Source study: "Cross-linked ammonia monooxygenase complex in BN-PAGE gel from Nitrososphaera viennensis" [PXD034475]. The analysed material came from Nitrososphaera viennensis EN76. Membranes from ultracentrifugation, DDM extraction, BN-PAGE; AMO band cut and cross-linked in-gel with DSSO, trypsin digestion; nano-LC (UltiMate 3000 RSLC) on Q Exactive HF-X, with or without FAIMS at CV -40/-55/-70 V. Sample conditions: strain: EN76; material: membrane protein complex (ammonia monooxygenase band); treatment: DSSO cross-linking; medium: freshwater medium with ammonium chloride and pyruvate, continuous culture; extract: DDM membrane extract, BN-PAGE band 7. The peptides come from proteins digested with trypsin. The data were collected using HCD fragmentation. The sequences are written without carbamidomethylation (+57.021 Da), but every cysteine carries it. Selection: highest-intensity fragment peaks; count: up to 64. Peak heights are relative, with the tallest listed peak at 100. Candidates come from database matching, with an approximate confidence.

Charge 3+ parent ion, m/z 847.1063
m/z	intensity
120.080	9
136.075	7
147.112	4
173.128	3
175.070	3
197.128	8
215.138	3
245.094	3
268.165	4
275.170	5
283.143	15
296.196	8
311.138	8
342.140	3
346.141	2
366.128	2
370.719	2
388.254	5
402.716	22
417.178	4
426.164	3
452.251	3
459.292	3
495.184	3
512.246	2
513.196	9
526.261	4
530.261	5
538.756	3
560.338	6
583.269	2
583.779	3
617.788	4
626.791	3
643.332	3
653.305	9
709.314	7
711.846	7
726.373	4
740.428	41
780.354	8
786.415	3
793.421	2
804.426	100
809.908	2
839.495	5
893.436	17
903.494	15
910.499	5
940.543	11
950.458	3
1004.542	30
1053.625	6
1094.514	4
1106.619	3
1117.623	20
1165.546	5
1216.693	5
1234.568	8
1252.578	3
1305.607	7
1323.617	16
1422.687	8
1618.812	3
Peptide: FYN(+0.98)SPVALGSGASAVLTVPM(+15.99)TALGAK
Match confidence: 0.95
Alternative assignments: none found
Elemental formula: C114H183N27O36S | Monoisotopic mass: 2538.3040 Da | Error: -2.7 ppm | Share of listed intensity explained: 86% | Bonds covered: 20 of 25 | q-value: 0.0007 | Source protein: Ammonia-monooxygenase subunit A (amoA, F4N9Y5) | Protein positions: 175-200 | Neutral mass: 2538.297 Da
Fragment assignments:
120.08,imm(F)
136.08,imm(Y)
147.11,y1
197.13,int(PV)
215.14,int(LT)
245.09,int(PM(+15.99))
268.17,int(PVA)
275.17,y3
283.14,a2
311.14,b2
346.14,int(PM(+15.99)T)
366.13,int(YN(+0.98)S)
370.72,y8-CH4SO++
388.25,y4
402.72,y8++
417.18,int(PM(+15.99)TA)
426.16,b3
452.25,y9++
459.29,y5
495.18,b4-H2O
513.20,b4
530.26,int(PM(+15.99)TAL)
560.34,y6
709.31,b6
740.43,y8-CH4SO
780.35,b7
786.42,y8-H2O
804.43,y8
839.50,y9-CH4SO
893.44,b8
903.49,y9
940.54,y10-CH4SO
950.46,b9
1004.54,y10
1053.63,y11-CH4SO
1094.51,b11
1117.62,y11
1165.55,b12
1216.69,y12
1234.57,b13-H2O
1252.58,b13
1305.61,b14-H2O
1323.62,b14
1422.69,b15
1618.81,b17-H2O